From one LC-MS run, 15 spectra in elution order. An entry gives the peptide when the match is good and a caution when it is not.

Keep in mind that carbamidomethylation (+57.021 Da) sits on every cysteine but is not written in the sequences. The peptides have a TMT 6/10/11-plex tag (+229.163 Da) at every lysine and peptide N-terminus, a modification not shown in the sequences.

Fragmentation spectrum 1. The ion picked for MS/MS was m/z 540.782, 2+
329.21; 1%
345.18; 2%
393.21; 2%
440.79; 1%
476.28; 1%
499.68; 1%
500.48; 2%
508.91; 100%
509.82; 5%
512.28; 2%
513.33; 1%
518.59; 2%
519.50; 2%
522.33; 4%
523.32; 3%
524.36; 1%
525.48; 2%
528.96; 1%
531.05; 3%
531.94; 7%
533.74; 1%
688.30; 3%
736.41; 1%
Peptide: DLTEM[Oxidation]AR
Conf.: 0.90
Peak labels: 522.33 y4 | 531.94 precursor-H2O^2 | 688.30 b4

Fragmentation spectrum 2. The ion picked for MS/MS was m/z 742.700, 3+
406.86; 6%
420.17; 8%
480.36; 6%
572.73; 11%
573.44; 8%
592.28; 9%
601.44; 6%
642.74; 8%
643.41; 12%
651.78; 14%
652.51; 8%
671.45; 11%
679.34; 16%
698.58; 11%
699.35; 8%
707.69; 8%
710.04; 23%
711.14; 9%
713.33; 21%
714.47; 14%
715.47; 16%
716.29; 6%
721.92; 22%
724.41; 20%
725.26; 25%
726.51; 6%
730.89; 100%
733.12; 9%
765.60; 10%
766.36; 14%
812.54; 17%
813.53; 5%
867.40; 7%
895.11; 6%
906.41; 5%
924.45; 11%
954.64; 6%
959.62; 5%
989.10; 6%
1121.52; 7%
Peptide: TPATIVM[Oxidation]QGGTGTSSGDTSGR
Conf.: 0.99
Peak labels: 406.86 b6^2 | 420.17 y4 | 480.36 b7^2 | 592.28 y6 | 601.44 b10^2 | 651.78 b11^2 | 671.45 b12-H2O^2 | 679.34 y7 | 707.69 y15^2 | 713.33 b5 | 721.92 b13-H2O^2 | 730.89 b13^2 | 765.60 b14-H2O^2 | 766.36 y8 | 812.54 b6 | 813.53 b6 M+1 | 867.40 y9 | 895.11 b17-H2O^2 | 906.41 y10-H2O | 924.45 y10 | 954.64 b18^2 | 959.62 b7 | 989.10 b19-H2O^2 | 1121.52 y13-H2O

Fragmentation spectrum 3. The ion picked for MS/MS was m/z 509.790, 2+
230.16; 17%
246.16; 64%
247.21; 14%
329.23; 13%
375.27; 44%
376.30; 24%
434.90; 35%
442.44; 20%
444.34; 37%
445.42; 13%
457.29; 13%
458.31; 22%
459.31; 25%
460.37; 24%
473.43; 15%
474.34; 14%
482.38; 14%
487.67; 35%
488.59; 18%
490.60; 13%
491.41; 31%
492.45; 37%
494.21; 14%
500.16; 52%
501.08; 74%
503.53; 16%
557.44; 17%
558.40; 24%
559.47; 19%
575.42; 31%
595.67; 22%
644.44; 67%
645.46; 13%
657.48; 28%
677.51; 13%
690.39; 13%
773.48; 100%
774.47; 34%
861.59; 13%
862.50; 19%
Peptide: VDSLEAR
Conf.: 0.99
Peak labels: 246.16 y2 | 329.23 b1 | 375.27 y3 | 444.34 b2 | 445.42 b2 M+1 | 501.08 precursor-H2O^2 | 558.40 y5-NH3 | 575.42 y5 | 644.44 b4 | 645.46 b4 M+1 | 690.39 y6 | 773.48 b5 | 774.47 b5 M+1

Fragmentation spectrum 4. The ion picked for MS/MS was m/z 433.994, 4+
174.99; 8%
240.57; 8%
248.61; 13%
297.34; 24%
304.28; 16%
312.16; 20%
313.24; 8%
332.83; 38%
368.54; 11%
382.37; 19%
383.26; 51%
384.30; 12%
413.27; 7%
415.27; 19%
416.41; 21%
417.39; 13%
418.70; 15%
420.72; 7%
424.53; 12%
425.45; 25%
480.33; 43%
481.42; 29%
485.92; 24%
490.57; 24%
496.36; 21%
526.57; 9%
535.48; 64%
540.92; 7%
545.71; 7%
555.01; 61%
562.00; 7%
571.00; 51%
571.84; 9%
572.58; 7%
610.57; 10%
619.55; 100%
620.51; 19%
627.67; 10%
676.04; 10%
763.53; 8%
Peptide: IHLAVSEEELAHR
Conf.: 0.99
Peak labels: 174.99 y1 | 297.34 b3^2 | 312.16 y2 | 332.83 b4^2 | 382.37 b5^2 | 383.26 y3 | 384.30 y3 M+1 | 418.70 y11^3 | 480.33 b2 | 485.92 y8^2 | 490.57 b7^2 | 496.36 y4 | 535.48 y9^2 | 545.71 b8-H2O^2 | 555.01 b8^2 | 562.00 y10-H2O^2 | 571.00 y10^2 | 610.57 b9-H2O^2 | 619.55 b9^2 | 627.67 y11^2 | 676.04 b10^2 | 763.53 b5

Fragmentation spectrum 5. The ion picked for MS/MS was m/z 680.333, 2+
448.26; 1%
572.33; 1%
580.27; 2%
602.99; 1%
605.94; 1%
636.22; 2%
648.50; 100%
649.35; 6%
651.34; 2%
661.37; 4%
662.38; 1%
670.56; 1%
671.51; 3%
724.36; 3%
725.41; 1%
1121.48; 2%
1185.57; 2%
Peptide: AFFEAQM[Oxidation]DR
Conf.: 0.90
Peak labels: 671.51 precursor-H2O^2 | 724.36 b4 | 725.41 b4 M+1 | 1185.57 b8

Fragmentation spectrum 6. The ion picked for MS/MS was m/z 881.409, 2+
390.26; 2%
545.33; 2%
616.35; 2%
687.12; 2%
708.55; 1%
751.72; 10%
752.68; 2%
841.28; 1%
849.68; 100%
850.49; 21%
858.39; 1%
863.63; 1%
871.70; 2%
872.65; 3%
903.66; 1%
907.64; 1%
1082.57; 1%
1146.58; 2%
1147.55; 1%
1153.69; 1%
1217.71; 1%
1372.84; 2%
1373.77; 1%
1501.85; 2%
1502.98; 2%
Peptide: WEYM[Oxidation]YQPEAGSR
Conf.: 0.90
Peak labels: 545.33 b2 | 616.35 y6 | 872.65 precursor-H2O^2 | 1146.58 b6 | 1147.55 b6 M+1

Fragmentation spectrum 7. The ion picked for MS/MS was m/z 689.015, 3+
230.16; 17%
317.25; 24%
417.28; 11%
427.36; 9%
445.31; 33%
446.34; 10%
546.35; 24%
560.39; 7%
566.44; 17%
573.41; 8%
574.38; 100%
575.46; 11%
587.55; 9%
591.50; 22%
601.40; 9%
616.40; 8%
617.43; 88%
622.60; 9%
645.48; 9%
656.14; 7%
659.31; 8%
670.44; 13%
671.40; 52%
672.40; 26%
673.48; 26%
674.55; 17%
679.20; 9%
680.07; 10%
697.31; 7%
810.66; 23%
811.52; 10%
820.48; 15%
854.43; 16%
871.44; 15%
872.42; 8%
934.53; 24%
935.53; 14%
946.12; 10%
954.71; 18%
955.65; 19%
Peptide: TDNLFNPYPEEANRR
Conf.: 0.99
Peak labels: 427.36 y7-H2O^2 or y3-H2O | 445.31 y3 | 560.39 b3 | 566.44 y9^2 | 645.48 y5 | 697.31 y11^2 | 810.66 y13^2 | 820.48 b5 | 854.43 y7-NH3 | 871.44 y7 | 872.42 y7 M+1 | 934.53 b6 | 935.53 b6 M+1 | 946.12 b14^2

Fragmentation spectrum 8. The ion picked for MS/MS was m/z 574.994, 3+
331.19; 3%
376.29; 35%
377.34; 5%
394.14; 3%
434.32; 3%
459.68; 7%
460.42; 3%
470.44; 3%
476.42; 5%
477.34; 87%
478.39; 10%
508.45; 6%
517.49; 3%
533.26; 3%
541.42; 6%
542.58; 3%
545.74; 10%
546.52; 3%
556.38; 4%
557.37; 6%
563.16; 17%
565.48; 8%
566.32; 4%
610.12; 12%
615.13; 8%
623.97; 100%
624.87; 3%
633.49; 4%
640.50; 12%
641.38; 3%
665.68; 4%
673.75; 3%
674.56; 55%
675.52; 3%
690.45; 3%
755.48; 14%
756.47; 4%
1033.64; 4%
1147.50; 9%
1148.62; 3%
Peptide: TPLVDYDGGVTK
Conf.: 0.99
Peak labels: 331.19 b1 | 376.29 y1 | 377.34 y1 M+1 | 477.34 y2 | 478.39 y2 M+1 | 508.45 b7-H2O^2 | 517.49 b7^2 | 541.42 b3 | 545.74 b8^2 | 565.48 b9-H2O^2 | 615.13 b10-H2O^2 | 623.97 b10^2 | 633.49 y4 | 640.50 b4 | 641.38 b4 M+1 | 674.56 b11^2 | 690.45 y5 | 755.48 b5 | 756.47 b5 M+1 | 1033.64 b7 | 1147.50 b9 | 1148.62 b9 M+1

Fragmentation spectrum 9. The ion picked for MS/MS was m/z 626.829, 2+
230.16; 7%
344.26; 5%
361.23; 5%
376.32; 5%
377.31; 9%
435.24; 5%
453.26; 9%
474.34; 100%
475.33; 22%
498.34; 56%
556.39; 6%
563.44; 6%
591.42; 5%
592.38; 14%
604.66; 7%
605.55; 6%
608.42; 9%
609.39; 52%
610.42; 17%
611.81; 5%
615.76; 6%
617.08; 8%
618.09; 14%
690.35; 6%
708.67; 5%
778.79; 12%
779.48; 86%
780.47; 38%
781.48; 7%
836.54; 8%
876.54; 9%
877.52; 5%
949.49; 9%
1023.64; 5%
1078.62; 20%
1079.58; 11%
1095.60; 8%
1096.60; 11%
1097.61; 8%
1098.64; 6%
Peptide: FWTDGIER
Conf.: 0.99
Peak labels: 377.31 b1 | 474.34 y4 | 475.33 y4 M+1 | 563.44 b2 | 618.09 precursor-H2O^2 | 690.35 y6 | 779.48 b4 | 780.47 b4 M+1 | 836.54 b5 | 876.54 y7 | 877.52 y7 M+1 | 949.49 b6 | 1078.62 b7 | 1079.58 b7 M+1

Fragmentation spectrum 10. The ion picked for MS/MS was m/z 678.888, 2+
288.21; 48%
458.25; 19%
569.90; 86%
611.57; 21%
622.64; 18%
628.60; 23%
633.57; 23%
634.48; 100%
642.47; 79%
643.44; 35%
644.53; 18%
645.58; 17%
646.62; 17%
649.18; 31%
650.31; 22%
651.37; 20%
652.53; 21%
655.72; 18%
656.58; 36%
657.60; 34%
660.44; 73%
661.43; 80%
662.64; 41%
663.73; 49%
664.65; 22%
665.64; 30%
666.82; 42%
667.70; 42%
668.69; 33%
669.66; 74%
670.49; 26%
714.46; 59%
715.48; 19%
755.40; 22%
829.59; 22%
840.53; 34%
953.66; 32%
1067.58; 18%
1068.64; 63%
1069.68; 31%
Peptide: QAVQALLNAEA
Conf.: 0.90
Peak labels: 628.60 a4 | 656.58 b4 | 669.66 precursor-H2O^2 | 829.59 y8 | 840.53 b6 | 953.66 b7 | 1067.58 b8

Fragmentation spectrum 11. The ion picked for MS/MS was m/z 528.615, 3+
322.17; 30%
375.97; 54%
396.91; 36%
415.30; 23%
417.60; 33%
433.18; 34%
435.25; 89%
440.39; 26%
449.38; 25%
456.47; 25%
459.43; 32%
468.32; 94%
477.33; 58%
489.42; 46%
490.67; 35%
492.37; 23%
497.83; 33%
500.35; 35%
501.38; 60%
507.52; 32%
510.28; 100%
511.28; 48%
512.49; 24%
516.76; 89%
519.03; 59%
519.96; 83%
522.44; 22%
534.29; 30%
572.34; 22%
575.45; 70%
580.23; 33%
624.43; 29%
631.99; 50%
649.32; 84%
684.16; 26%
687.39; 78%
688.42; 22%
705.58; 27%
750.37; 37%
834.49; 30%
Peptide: ITGADFTDVLM[Oxidation]R
Conf.: 0.99
Peak labels: 322.17 y2 | 375.97 y6^2 | 417.60 b6^2 | 435.25 y3 | 440.39 y7-H2O^2 | 449.38 y7^2 | 468.32 b7^2 | 501.38 b3 | 534.29 y4 | 572.34 b4 | 575.45 b9^2 | 631.99 b10^2 | 649.32 y5 | 687.39 b5 | 688.42 b5 M+1 | 705.58 b11^2 | 750.37 y6 | 834.49 b6

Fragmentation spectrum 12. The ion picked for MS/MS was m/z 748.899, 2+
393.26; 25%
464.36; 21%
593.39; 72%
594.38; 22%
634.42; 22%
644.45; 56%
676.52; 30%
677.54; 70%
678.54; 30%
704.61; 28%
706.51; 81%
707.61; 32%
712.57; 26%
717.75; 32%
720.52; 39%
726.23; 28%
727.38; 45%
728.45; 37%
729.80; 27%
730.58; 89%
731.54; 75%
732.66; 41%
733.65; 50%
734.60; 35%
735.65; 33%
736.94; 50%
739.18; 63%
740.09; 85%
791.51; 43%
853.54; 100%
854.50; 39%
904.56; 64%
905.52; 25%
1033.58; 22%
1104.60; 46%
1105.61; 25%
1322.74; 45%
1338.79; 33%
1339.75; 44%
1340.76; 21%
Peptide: YAELFPSLGDR
Conf.: 0.99
Peak labels: 393.26 b1 | 464.36 b2 | 593.39 b3 | 594.38 b3 M+1 | 644.45 y6 | 706.51 b4 | 707.61 b4 M+1 | 740.09 precursor-H2O^2 | 791.51 y7 | 853.54 b5 | 854.50 b5 M+1 | 904.56 y8 | 905.52 y8 M+1 | 1033.58 y9 | 1104.60 y10 | 1105.61 y10 M+1 | 1322.74 b10

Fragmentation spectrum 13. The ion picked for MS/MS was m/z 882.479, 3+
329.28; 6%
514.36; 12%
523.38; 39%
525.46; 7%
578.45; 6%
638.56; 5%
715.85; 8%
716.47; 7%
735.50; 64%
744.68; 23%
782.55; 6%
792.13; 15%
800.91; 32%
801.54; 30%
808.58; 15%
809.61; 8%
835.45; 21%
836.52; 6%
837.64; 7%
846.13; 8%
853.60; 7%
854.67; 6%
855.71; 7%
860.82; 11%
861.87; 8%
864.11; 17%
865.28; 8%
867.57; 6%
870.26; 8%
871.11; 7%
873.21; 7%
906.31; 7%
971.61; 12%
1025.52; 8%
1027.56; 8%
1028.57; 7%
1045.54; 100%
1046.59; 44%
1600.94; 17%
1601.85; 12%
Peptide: VPVLGLYGGEDTGIPLGTVQQM[Oxidation]R
Conf.: 0.90
Peak labels: 329.28 b1 | 523.38 y9^2 | 525.46 b3 | 578.45 y4 | 638.56 b4 | 715.85 b12^2 | 735.50 b13-H2O^2 | 744.68 b13^2 | 792.13 b14-H2O^2 | 800.91 b14^2 | 808.58 b6 | 835.45 y7 | 836.52 y7 M+1 | 906.31 b16^2 | 971.61 b7 | 1025.52 b19-H2O^2 | 1027.56 y9-H2O | 1045.54 y9 | 1046.59 y9 M+1 | 1600.94 b14 | 1601.85 b14 M+1

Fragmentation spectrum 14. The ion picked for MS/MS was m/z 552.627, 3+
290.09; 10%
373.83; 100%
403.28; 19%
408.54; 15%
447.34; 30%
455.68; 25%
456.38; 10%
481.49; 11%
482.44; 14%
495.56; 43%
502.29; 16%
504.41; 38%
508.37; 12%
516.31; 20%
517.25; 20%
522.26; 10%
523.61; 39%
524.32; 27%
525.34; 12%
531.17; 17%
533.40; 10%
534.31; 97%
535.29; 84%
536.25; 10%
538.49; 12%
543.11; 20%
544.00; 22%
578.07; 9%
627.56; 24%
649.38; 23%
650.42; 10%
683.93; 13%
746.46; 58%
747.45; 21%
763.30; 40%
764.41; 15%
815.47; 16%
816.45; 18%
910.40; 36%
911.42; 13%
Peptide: SFSPDFPFVLDR
Conf.: 0.99
Peak labels: 290.09 y2 | 373.83 y6^2 | 403.28 y3 | 447.34 y7^2 | 455.68 b6^2 | 502.29 y4 | 504.41 b7^2 | 578.07 b8^2 | 627.56 b9^2 | 649.38 y5 | 650.42 y5 M+1 | 683.93 b10^2 | 746.46 y6 | 747.45 y6 M+1 | 763.30 b5 | 764.41 b5 M+1 | 910.40 b6 | 911.42 b6 M+1

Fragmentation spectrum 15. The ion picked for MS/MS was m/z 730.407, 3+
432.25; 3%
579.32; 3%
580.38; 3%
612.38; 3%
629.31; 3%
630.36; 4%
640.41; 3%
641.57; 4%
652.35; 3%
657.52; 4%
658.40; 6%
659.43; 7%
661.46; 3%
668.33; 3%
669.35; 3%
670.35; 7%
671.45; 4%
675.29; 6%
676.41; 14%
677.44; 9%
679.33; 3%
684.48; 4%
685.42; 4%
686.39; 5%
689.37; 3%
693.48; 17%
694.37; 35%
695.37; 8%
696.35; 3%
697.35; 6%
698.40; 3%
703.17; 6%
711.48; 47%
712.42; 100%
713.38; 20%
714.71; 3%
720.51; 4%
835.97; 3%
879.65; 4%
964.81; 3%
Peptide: LQELAIAAFQAVDASGLSR
Conf.: 0.60
Peak labels: 432.25 y4 | 693.48 b11^2 | 694.37 y14-H2O^2

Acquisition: The biological material was derived from Synechococcus elongatus PCC 7942 = FACHB-805. The study asks how the circadian clock controls glycogen metabolism in the cyanobacterium Synechococcus elongatus PCC 7942, focusing on rhythmic condensation of glycogen synthase GlgA. Cells collected at dawn and dusk were separated into insoluble pellet and soluble supernatant fractions, and their proteomes were compared by TMT-labelled quantitative proteomics. The protein sample was treated with trypsin for digestion. Fragmentation: CID; instrument: Orbitrap Fusion Lumos. Fragments were measured at unit resolution, so match them within 0.5 m/z.